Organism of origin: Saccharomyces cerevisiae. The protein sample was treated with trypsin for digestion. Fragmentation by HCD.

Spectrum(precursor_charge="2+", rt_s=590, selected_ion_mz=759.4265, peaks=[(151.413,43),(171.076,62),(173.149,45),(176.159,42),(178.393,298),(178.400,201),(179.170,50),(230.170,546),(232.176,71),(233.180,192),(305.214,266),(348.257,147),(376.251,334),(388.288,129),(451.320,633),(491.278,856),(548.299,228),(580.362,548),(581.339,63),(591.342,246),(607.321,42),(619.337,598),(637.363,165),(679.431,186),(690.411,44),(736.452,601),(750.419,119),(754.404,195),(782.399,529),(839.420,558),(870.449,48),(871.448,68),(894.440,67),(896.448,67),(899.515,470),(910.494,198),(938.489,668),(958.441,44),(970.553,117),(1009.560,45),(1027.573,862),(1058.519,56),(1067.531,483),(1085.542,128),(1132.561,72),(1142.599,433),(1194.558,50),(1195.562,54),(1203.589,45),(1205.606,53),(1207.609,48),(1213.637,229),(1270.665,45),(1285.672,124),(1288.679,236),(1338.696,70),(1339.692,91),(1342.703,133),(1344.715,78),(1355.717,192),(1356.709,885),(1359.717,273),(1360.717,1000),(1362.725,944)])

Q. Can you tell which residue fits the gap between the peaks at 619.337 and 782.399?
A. Taking the difference yields 163.062, in agreement with tyrosine (Y), residue mass 163.063.

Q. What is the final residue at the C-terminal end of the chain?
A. Lysine, i.e. K.

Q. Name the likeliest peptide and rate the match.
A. (tmtpro)-ADGAYGVEK(tmtpro)
Certainty: confident

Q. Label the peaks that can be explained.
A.
- 305.214: cleaved tag
- 348.257: a1
- 376.251: b1
- 451.320: y1
- 491.278: b2
- 548.299: b3
- 580.362: y2
- 591.342: a4
- 619.337: b4
- 679.431: y3
- 736.452: y4
- 750.419: p-18^2
- 754.404: a5
- 782.399: b5
- 839.420: b6
- 899.515: y5
- 910.494: a7
- 938.489: b7
- 970.553: y6
- 1009.560: y7-18
- 1027.573: y7
- 1067.531: b8
- 1142.599: y8

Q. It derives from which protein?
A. Probable family 17 glucosidase SCW4 (SCW4, P53334), residues 370 to 378.

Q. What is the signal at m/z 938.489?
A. The peak at m/z 938.489 is b7: the first 7 residues (ADGAYGV), charge 1+.

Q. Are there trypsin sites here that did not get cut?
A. Zero missed sites.

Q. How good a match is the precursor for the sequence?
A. Since the calculated m/z is 759.4264, the error works out to +0.1 ppm.